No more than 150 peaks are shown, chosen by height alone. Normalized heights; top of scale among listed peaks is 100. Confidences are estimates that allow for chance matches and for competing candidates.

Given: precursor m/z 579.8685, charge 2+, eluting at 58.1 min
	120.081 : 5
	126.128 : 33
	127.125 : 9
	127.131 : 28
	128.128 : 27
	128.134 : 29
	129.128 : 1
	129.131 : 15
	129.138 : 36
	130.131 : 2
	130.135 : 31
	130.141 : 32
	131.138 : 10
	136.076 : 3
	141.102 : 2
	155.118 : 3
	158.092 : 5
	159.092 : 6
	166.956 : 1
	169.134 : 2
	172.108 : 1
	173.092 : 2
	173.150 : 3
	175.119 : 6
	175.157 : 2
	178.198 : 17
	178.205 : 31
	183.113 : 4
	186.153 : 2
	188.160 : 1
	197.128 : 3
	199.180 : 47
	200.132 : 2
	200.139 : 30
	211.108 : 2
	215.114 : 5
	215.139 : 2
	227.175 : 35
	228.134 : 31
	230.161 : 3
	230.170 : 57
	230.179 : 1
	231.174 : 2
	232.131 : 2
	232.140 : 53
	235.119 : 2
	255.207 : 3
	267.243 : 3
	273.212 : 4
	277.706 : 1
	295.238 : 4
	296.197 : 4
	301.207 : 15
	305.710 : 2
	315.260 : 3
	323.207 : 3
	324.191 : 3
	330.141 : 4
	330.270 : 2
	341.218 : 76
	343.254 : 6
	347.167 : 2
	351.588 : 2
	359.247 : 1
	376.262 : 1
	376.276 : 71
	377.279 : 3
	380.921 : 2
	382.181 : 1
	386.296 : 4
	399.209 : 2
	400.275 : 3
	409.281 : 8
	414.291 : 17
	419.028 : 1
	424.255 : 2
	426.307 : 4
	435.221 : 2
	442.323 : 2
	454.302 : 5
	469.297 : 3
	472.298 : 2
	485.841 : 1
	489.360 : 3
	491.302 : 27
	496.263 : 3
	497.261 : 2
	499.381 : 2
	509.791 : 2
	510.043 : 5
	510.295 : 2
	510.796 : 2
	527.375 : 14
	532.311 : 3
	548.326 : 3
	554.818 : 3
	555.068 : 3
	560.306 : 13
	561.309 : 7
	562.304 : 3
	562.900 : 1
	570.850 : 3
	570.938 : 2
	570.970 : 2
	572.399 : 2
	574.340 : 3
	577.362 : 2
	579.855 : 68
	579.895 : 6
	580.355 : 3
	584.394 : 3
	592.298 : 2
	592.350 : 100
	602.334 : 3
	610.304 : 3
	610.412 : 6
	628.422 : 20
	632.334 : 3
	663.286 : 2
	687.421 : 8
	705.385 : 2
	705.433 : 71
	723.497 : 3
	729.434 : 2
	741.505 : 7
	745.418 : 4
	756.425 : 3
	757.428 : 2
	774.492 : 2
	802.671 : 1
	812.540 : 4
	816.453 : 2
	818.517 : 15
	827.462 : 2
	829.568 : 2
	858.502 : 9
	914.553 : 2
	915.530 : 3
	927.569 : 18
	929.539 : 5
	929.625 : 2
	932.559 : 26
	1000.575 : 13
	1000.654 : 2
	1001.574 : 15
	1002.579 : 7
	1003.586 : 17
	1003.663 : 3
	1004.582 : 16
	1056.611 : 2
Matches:
- IINLLTDK[TMT6plex] [0.99]
PTMs: a TMT 6/10/11-plex tag on K8
Formula: C50[13C]4H96N11[15N]O15
Share of listed intensity explained: 59%
Bond coverage: 6 of 7
Organism: Mus musculus
Observed mass: 1157.722 Da
Stretches of unproven order: none
Marked peaks:
ion	m/z
reporter ion	126.128
reporter ion	127.125
reporter ion	127.131
reporter ion	128.128
reporter ion	128.134
reporter ion	129.128
reporter ion	129.131
reporter ion	129.138
reporter ion	130.131
reporter ion	130.135
reporter ion	130.141
reporter ion	131.138
internal-LT-H2O	197.128
a2+	199.180
internal-IN-CO	200.139
internal-LT	215.139
b2+	227.175
internal-IN	228.134
whole tag	230.170
whole tag iso1	231.174
b3-H2O+	323.207
b3-NH3+	324.191
b3+	341.218
y1-NH3+	359.247
y1+	376.276
y1+ iso1	377.279
a4+	426.307
b4+	454.302
y2+	491.302
y3-H2O+	574.340
y3+	592.350
y4-H2O+	687.421
y4+	705.433
y5+	818.517
y6-H2O+	914.553
y6-NH3+	915.530
y6+	932.559

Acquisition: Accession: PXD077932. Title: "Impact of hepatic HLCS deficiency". The sample was sourced from Mus musculus. Sample details: run type: fraction series; material: liver; genotype: Hlcs floxed; time: 24 h fasted; tmt mix: eGFP-injected control and iCre-injected Hlcs liver knockout; fraction: 11. The protease here was trypsin. The peptide ions were fragmented by HCD; the mass spectrometer was Orbitrap Fusion Lumos.